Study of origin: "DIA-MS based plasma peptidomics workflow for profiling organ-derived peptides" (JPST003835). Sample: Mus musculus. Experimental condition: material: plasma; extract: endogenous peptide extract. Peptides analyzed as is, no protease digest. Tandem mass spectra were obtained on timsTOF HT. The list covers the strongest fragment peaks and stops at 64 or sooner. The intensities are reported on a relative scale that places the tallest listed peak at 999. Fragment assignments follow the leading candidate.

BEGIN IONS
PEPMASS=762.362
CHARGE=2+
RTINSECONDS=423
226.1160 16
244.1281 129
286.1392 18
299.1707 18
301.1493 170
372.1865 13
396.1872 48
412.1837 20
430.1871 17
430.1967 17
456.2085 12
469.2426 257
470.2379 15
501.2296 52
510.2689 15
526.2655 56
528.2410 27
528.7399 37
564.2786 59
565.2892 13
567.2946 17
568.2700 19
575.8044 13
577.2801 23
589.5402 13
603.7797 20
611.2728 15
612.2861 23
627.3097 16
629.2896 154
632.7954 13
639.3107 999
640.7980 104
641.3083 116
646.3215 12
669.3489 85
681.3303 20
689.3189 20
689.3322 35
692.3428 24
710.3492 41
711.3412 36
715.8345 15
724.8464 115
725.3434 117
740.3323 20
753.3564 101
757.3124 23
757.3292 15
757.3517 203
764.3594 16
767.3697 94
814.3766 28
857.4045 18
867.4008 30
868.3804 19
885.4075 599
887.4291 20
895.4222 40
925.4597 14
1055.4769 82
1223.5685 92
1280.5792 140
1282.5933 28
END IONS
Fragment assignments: {"y3-H2O": 226.1160, "y3": 244.1281, "b3": 301.1493, "y6": 469.2426, "y7": 526.2655, "b11++": 528.2410, "b13-NH3++": 603.7797, "b13++": 612.2861, "b14++": 640.7980, "y16-H2O++": 689.3189, "y9-H2O": 692.3428, "y9": 710.3492, "b16-H2O++": 715.8345, "b16++": 724.8464, "b16++ iso1": 725.3434, "b7-NH3": 740.3323, "p-H2O++": 753.3564, "b7": 757.3517, "y10": 767.3697, "b8": 814.3766, "b11": 1055.4769, "b13": 1223.5685, "b14": 1280.5792}
Peptide call: KGDRGENGSPGAPGAPG - weak; KGDRGENGSPGAPGPAG - very weak; KGDRGENGSPGPAGAPG - very weak
The peaks leave doubt about the order of one residue pair.
Measured neutral mass: 1522.709 Da